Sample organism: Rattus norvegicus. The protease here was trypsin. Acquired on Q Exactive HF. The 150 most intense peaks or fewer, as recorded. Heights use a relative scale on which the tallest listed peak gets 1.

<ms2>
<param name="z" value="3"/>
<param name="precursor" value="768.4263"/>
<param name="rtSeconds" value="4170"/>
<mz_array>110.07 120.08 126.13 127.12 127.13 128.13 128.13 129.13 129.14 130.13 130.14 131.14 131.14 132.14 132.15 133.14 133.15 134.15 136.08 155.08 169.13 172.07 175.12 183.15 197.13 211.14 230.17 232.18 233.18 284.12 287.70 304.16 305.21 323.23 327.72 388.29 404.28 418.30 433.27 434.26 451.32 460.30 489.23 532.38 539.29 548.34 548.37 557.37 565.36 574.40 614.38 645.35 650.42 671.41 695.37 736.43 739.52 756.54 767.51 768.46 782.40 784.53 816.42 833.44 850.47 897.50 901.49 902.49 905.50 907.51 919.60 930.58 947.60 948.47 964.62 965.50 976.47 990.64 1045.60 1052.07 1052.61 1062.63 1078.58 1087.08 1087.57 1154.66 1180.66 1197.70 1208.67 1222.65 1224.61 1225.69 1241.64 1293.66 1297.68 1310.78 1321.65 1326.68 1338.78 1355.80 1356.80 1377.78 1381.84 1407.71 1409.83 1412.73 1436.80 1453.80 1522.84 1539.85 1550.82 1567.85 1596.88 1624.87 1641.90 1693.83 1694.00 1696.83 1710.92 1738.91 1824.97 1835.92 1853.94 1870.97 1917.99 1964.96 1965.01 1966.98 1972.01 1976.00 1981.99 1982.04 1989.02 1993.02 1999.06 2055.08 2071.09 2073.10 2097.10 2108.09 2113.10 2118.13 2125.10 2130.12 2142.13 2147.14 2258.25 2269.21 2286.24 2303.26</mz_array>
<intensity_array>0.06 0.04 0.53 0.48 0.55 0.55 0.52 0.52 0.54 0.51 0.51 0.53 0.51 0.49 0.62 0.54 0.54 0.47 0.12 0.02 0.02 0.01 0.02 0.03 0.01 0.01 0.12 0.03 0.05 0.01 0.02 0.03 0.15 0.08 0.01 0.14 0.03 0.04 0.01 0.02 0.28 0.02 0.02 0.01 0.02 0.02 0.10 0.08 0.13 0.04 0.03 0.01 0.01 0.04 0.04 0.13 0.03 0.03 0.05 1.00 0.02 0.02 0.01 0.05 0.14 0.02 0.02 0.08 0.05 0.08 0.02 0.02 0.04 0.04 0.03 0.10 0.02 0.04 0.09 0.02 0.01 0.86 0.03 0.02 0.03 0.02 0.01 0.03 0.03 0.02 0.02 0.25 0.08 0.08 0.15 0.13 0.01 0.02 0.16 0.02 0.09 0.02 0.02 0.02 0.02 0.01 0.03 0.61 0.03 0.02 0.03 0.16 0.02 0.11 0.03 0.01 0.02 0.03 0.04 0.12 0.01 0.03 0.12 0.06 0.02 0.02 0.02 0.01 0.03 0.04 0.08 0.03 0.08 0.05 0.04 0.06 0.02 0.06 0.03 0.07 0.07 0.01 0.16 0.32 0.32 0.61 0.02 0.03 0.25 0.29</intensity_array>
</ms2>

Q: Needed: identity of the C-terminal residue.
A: K = lysine.

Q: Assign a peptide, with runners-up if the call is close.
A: {"[+304.2071]-LRPIYDYLDNGNNK[+304.2071]": "99%"}

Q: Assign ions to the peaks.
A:
126.13,tag reporter
127.12,tag reporter
127.13,tag reporter
128.13,tag reporter
128.13,tag reporter
129.13,tag reporter
129.14,tag reporter
130.13,tag reporter
130.14,tag reporter
131.14,tag reporter
131.14,tag reporter
132.14,tag reporter
132.15,tag reporter
133.14,tag reporter
133.15,tag reporter
134.15,tag reporter
136.08,imm. Y
172.07,int(NG)
183.15,int(PI-28)
211.14,int(PI)
287.70,b2^2
305.21,intact tag
327.72,b3-17^2
418.30,b1
451.32,y1
489.23,int(PIYD)
548.34,y2-17
557.37,b2-17
565.36,y2
574.40,b2
736.43,y4
756.54,a4
784.53,b4
833.44,y5-17
850.47,y5
919.60,a5
930.58,b5-17
947.60,b5
948.47,y6-17
965.50,y6
1045.60,b6-17
1062.63,b6
1078.58,y7
1197.70,a7
1208.67,b7-17
1224.61,y8-17
1225.69,b7
1241.64,y8
1310.78,a8
1338.78,b8
1453.80,b9
1539.85,a10
1550.82,b10-17
1567.85,b10
1596.88,a11
1624.87,b11
1710.92,a12
1738.91,b12
1835.92,b13-17
2303.26,precursor

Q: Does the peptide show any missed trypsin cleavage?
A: No.

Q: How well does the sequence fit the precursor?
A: The m/z should be 768.4262 in theory, so the error is +0.2 ppm.